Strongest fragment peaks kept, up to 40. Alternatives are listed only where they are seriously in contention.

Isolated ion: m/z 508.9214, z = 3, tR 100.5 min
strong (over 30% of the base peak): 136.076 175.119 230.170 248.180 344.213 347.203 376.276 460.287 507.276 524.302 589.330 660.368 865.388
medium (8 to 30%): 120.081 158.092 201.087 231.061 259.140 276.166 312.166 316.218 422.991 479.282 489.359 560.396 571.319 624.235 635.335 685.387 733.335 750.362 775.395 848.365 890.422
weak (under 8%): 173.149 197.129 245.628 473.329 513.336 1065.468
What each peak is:
mz,ion
230.17,intact tag
344.21,b1
460.29,y4
175.12,y1
507.28,b2
347.20,y3
589.33,y5
865.39,b5
136.08,Y immonium
660.37,y6
479.28,a2
259.14,y2-NH3
158.09,y1-NH3
733.34,b4-NH3
635.34,b3
848.37,b5-NH3
316.22,a1
890.42,y8
775.40,y7
571.32,y5-H2O
276.17,y2
750.36,b4
231.06,DD internal
201.09,AE internal
1065.47,b7
Top hit: [+229.1629]-NYQDDAELATR
How sure: confident
Elemental formula: C61[13C]4H102N17[15N]O24 | Error: +0.3 ppm | Share of listed intensity explained: 71% | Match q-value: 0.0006 | Observed mass: 1523.742 Da | Peptide ends: one end was not made by the enzyme

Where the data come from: The sample under study is from Homo sapiens. Conditions of this sample: material: lung tissue; clinical group: never-smoker lung adenocarcinoma without EGFR or ALK alteration; extract: tryptic peptides, high-pH reversed-phase fraction, global proteome; fraction: 3. The protease used was trypsin. Fragment spectra were generated by HCD and measured on Q Exactive.